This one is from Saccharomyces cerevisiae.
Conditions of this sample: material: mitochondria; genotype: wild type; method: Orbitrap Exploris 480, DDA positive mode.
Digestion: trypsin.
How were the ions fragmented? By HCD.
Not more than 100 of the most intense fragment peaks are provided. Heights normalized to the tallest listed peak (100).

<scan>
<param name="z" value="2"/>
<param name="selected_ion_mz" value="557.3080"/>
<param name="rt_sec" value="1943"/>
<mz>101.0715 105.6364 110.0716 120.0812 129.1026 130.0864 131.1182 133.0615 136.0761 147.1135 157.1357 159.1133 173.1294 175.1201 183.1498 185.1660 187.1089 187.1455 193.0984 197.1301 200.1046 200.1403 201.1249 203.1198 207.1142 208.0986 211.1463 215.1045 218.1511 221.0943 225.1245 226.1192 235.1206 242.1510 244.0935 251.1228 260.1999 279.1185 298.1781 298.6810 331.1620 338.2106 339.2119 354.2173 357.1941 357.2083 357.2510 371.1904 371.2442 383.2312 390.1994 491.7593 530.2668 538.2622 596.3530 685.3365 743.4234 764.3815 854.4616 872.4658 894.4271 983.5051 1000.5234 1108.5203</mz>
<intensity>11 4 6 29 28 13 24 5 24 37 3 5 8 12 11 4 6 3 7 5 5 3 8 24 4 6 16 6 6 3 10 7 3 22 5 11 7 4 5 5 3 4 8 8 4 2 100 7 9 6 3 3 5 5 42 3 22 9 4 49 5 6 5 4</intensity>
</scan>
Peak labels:
  175.12 y1
  371.24 y3
  596.35 y5
  298.68 y5^2
  743.42 y6
  872.47 y7
  1000.52 y8
  242.15 b2
  371.19 b3
  354.22 y3-NH3
  854.46 y7-H2O
  983.51 y8-NH3
  491.76 y8-H2O^2
  225.12 b2-NH3
  101.07 imm. Q
  120.08 imm. F
Top candidate: LQEFPQPVR (secure)
Modifications: none | Explained intensity: 34% | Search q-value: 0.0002 | Protein match: Ferrochelatase, mitochondrial (HEM15, P16622) | Location: 217-225 | Observed mass: 1112.601 Da